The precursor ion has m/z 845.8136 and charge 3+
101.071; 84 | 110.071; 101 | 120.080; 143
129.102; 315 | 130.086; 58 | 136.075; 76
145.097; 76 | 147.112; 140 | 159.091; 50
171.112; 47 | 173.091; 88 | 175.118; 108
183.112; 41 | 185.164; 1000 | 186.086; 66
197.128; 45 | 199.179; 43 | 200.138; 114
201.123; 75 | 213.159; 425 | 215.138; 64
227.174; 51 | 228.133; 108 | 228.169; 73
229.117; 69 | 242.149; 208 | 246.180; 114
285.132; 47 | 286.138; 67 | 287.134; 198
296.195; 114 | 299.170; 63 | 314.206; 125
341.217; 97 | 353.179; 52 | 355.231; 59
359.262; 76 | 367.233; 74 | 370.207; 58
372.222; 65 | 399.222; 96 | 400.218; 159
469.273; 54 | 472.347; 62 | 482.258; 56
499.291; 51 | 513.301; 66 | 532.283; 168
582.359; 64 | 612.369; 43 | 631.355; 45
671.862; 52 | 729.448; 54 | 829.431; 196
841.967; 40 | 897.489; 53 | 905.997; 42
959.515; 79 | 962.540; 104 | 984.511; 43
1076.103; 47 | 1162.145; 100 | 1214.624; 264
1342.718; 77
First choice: VITANILQLQVKPSAN[Deamidated]DQELLVK
Reliability: fairly high, 95%
PTMs: deamidation on N16
Elemental formula: C113H195N29O36
Monoisotopic mass: 2534.4320 Da
Bond coverage: 14 of 22
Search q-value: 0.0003
Organism: Homo sapiens
Precursor neutral mass: 2534.419 Da
Residues whose order the peaks leave open: V1-I2, L9-V11, P13-D17, Q18-E19
Fragment annotation: 101.071 imm. Q; 129.102 y1-H2O; 130.086 y1-NH3; 145.097 internal TA-CO; 147.112 y1; 173.091 internal TA; 185.164 a2; 186.086 internal AN; 197.128 internal IT-H2O; 199.179 internal IL-CO; 200.138 internal NI-CO; 213.159 b2; 215.138 internal IT; 227.174 internal IL; 228.133 internal NI; 228.169 y2-H2O; 242.149 internal LQ; 246.180 y2; 287.134 internal TAN; 296.195 b3-H2O; 299.170 internal ANI; 314.206 b3; 341.217 internal NIL; 355.231 internal ILQ; 359.262 y3; 367.233 b4-H2O; 370.207 internal QLQ; 400.218 internal ITAN; 469.273 internal NILQ; 472.347 y4; 482.258 b5-NH3; 499.291 b5; 612.369 b6; 671.862 y12 2+; 729.448 y6; 841.967 y15 2+; 897.489 y16-NH3 2+; 905.997 y16 2+; 962.540 y17 2+; 1076.103 y19 2+; 1162.145 y21 2+; 1214.624 y11; 1342.718 y12

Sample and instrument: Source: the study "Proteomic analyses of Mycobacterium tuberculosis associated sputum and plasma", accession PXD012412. Organisms in this study: Mycobacterium tuberculosis and Homo sapiens. Conditions of this sample: extract: FASP tryptic digest. Proteins were cut into peptides with trypsin. MS instrument: Q Exactive | fragmentation: HCD.